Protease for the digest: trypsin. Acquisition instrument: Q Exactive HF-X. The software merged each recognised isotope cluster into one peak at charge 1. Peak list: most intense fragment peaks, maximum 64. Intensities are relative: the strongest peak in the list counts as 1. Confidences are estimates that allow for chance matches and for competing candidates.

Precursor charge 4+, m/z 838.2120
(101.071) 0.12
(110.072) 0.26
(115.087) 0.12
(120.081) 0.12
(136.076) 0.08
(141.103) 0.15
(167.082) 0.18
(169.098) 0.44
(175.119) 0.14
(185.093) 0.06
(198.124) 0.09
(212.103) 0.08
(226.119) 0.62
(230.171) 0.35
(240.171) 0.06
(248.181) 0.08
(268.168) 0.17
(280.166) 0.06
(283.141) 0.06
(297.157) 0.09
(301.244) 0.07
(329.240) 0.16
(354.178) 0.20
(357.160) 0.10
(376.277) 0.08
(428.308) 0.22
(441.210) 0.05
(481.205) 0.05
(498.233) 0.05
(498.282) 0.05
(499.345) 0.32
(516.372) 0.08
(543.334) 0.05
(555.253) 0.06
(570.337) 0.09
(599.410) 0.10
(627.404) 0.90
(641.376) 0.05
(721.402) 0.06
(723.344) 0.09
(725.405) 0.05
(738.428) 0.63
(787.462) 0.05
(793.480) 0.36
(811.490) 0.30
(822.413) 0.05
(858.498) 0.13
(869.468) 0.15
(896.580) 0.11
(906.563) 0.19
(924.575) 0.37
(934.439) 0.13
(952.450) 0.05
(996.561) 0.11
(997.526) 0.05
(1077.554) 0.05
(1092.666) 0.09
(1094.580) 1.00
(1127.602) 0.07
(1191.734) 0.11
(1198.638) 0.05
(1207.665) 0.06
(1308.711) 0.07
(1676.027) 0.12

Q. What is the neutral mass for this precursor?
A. 3348.819 Da, where the mass equals 4 times (m/z − 1.00728).

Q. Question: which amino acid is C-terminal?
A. R, arginine.

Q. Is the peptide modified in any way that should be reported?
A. Yes: a TMT 6/10/11-plex tag on the N-terminus.

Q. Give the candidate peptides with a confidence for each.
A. (+229.16)-VVAQPSLPAVPQQSGGPAQTLPQMPAGPQIR
How sure: very high

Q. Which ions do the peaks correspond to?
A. 175.119 (y1), 570.337 (y5), 641.376 (y6), 738.428 (y7), 869.468 (y8), 997.526 (y9), 1094.580 (y10), 1207.665 (y11), 1308.711 (y12), 329.240 (b1), 428.308 (b2), 499.345 (b3), 627.404 (b4), 811.490 (b6), 924.575 (b7), 1092.666 (b9), 1191.734 (b10), 721.402 (y7-NH3), 1077.554 (y10-NH3), 793.480 (b6-H2O), 906.563 (b7-H2O), 301.244 (a1), 599.410 (a4), 896.580 (a7), 141.103 (internal PA-CO), 167.082 (internal PS-H2O), 169.098 (internal PA), 185.093 (internal PS), 198.124 (internal QP-CO), 212.103 (internal GGP), 226.119 (internal QP), 268.168 (internal PAV), 283.141 (internal GPQ), 297.157 (internal AQP), 354.178 (internal PQQ), 357.160 (internal PQM), 441.210 (internal PQQS), 498.233 (internal PQQSG), 555.253 (internal PQQSGG), 101.071 (immonium Q), 230.171 (whole tag)